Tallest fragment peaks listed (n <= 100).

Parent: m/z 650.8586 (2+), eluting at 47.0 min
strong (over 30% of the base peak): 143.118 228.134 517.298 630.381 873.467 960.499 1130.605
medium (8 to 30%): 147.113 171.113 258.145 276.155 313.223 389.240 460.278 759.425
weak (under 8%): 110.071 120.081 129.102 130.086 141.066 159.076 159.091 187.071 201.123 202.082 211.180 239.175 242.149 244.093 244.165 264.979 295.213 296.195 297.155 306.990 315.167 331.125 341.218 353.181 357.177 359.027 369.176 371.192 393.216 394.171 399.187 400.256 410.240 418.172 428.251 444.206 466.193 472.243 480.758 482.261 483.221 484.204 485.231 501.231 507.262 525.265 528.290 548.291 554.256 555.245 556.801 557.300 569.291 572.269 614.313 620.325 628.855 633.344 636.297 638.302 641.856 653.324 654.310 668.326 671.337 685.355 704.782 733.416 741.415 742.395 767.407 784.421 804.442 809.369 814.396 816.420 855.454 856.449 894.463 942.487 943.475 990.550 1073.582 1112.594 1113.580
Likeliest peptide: GLGLSNEIGAIEK
Chance of being right: 0.99
Modified residues: none
Formula: C56H97N15O20
Precursor error: -0.6 ppm
Cleavages seen: 11 of 12
From protein: Growth hormone-inducible transmembrane protein (GHITM, Q9H3K2)
Position in protein: 100-112
Neutral mass: 1299.703 Da
Explained peaks: 147.113 [y1 +K], 276.155 [y2 +E], 389.240 [y3 +I], 460.278 [y4 +A], 517.298 [y5 +G], 630.381 [y6 +I], 759.425 [y7 +E], 873.467 [y8 +N], 960.499 [y9 +S], 480.758 [y9²⁺], 1073.582 [y10 +L], 1130.605 [y11 +G], 171.113 [b2 +GL], 228.134 [b3 +G], 341.218 [b4 +L], 428.251 [b5 +S], 671.337 [b7 +NE], 784.421 [b8 +I], 129.102 [y1-H2O], 130.086 [y1-NH3], 258.145 [y2-H2O], 741.415 [y7-H2O], 742.395 [y7-NH3], 855.454 [y8-H2O], 942.487 [y9-H2O], 943.475 [y9-NH3], 472.243 [y9-NH3²⁺], 528.290 [y10-H2O²⁺], 1112.594 [y11-H2O], 1113.580 [y11-NH3], 556.801 [y11-H2O²⁺], 410.240 [b5-H2O], 525.265 [b6-NH3], 653.324 [b7-H2O], 654.310 [b7-NH3], 894.463 [b10-H2O], 143.118 [a2], 313.223 [a4], 400.256 [a5], 641.856 [precursor-H2O²⁺], 201.123 [internal LS], 202.082 [internal SN], 242.149 [internal IGA], 244.093 [internal NE], 297.155 [internal LSN-H2O], 315.167 [internal LSN], 331.125 [internal SNE], 357.177 [internal NEI], 371.192 [internal EIGA], 444.206 [internal LSNE], 557.300 [y11-H2O²⁺ iso1]

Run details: Organism: Homo sapiens. Fragmentation | HCD.